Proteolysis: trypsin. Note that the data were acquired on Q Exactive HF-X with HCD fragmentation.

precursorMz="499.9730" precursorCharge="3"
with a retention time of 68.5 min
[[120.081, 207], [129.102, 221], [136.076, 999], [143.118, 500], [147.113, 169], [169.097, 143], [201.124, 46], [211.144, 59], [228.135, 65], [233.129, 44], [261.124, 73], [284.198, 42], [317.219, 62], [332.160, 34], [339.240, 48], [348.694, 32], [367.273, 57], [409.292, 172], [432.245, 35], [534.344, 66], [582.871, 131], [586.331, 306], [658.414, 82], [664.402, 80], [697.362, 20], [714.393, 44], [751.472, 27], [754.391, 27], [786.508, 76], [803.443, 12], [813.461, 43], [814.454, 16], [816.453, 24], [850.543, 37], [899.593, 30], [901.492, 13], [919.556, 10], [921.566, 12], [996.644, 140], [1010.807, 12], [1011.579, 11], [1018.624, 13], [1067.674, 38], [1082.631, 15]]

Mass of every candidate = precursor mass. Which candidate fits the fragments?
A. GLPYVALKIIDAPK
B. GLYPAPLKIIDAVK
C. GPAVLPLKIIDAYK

B.

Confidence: 99%
Matched peaks: y1-H2O (129.10), Y immonium (136.08), a2 (143.12), y1 (147.11), PA internal (169.10), PL internal (211.14), YP-CO internal (233.13), YP internal (261.12), y3 (317.22), YPA internal (332.16), PLK internal (339.24), y4 (432.25), y10 2+ (534.34), y11 2+ (582.87), y6 (658.41), y12 2+ (664.40), y7 (786.51), y8 (899.59), y9 (996.64), y10 (1067.67)